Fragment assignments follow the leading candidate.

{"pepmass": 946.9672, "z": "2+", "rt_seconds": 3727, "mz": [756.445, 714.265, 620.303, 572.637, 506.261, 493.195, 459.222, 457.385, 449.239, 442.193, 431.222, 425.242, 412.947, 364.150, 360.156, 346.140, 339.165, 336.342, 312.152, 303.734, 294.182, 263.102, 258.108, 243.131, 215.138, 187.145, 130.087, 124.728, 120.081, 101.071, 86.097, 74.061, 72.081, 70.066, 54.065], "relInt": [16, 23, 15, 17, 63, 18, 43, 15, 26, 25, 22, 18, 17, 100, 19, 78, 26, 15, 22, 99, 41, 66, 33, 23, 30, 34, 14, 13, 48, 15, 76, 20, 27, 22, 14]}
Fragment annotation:
m/z 70.066: immonium P
m/z 72.081: immonium V
m/z 74.061: immonium T
m/z 86.097: immonium L/I
m/z 101.071: immonium Q
m/z 120.081: immonium F
m/z 130.087: y1-NH3
m/z 187.145: int. TI-CO
m/z 215.138: int. TI
m/z 243.131: int. IE
m/z 258.108: int. EQ
m/z 263.102: b2
m/z 294.182: y2
m/z 346.140: b3-H2O
m/z 360.156: int. PDF
m/z 364.150: b3
m/z 442.193: int. PTEN
m/z 459.222: b4-H2O
m/z 506.261: y4
m/z 620.303: y5
Peptide candidates:
  FDTIEQVLPTENPDFK [probable]
Precursor error: -0.3 ppm | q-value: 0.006 | Observed mass: 1891.920 Da

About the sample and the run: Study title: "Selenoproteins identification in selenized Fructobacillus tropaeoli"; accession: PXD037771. The specimen is from Fructobacillus tropaeoli. The study examines how the lactic acid bacterium Fructobacillus tropaeoli CRL 2034 makes selenoproteins. Cells were grown with 0 or 5 ppm selenium, and their cell-free extracts were separated by size-exclusion chromatography with selenium detection by ICP-MS. The main selenium peak was then digested and analysed by shotgun proteomics. The sample: strain: CRL 2034; material: cell-free extract; medium: MRSf; time: 24 h growth; extract: size-exclusion chromatography selenium peak fraction, trypsin digest. The proteins had been digested by trypsin. MS2 spectra: HCD, acquired on Q Exactive HF.